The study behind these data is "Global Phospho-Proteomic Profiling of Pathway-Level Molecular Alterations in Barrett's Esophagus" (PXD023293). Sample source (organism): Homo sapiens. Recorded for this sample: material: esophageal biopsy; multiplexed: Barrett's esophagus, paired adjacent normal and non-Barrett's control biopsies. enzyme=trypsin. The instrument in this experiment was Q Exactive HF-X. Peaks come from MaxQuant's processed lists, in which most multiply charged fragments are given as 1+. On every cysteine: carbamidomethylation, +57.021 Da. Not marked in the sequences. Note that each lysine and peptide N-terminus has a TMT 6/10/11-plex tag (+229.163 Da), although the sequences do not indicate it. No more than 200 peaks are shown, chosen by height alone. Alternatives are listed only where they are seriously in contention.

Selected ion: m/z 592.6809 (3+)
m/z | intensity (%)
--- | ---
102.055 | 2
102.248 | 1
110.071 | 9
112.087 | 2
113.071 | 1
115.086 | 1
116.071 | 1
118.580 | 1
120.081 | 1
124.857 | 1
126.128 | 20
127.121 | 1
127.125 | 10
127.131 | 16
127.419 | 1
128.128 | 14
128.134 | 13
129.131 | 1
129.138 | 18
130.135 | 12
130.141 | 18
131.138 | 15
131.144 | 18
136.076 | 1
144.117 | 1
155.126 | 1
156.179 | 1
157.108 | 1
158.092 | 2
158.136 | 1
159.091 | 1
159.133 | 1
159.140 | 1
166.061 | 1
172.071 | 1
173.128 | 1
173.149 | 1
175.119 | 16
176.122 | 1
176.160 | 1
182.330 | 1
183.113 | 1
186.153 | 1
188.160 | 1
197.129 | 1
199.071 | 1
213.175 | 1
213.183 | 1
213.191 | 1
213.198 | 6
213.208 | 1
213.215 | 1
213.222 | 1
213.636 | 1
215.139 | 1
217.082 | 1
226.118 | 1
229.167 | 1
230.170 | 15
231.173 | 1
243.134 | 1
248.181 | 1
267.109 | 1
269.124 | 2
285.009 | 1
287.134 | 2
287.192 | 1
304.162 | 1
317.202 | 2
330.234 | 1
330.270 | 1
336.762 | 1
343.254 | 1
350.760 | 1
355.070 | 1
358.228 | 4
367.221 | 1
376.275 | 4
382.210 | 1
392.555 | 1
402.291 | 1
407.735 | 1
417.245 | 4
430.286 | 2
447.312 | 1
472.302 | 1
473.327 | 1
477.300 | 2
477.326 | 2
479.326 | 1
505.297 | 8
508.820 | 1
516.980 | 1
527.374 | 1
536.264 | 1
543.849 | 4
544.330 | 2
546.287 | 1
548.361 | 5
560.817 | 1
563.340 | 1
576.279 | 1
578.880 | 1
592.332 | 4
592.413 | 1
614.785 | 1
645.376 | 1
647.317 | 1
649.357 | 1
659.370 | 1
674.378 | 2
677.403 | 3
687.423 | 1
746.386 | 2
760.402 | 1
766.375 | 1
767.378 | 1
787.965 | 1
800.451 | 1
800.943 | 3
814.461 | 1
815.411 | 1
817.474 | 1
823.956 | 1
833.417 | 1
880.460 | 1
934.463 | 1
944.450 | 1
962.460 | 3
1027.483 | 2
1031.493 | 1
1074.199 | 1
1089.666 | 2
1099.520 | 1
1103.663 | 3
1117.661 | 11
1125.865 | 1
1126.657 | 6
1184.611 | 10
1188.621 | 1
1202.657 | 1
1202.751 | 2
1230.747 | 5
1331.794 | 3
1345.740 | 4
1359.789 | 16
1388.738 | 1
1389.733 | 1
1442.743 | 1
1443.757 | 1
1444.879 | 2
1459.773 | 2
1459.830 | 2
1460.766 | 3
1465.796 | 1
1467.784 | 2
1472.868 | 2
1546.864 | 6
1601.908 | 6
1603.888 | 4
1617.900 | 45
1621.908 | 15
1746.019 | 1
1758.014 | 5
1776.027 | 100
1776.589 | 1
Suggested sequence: SLNESKIEIER
Match confidence: near certain
Alternatives: none
Calculated monoisotopic mass: 1775.0195 Da
Cleavages seen: 10 of 10
Organism: Homo sapiens
Matched peaks: 102.055: imm. E, 112.087: imm. R-NH3, 126.128: reporter ion, 127.121: reporter ion, 127.125: reporter ion, 127.131: reporter ion, 128.128: reporter ion, 128.134: reporter ion, 129.131: reporter ion, 129.138: reporter ion, 130.135: reporter ion, 130.141: reporter ion, 131.138: reporter ion, 131.144: reporter ion, 157.108: y1-H2O, 158.092: y1-NH3, 175.119: y1, 176.122: y1 isotope, 230.170: whole tag, 231.173: whole tag isotope, 287.134: y2-NH3, 304.162: y2, 317.202: b1, 402.291: a2, 417.245: y3, 430.286: b2, 508.820: y6++, 544.330: b3, 546.287: y4, 659.370: y5, 760.402: b5, 1089.666: a6, 1103.663: y7, 1117.661: b6, 1202.751: a7, 1230.747: b7, 1331.794: a8, 1359.789: b8, 1444.879: a9, 1459.830: y10, 1472.868: b9, 1601.908: b10, 1776.027: parent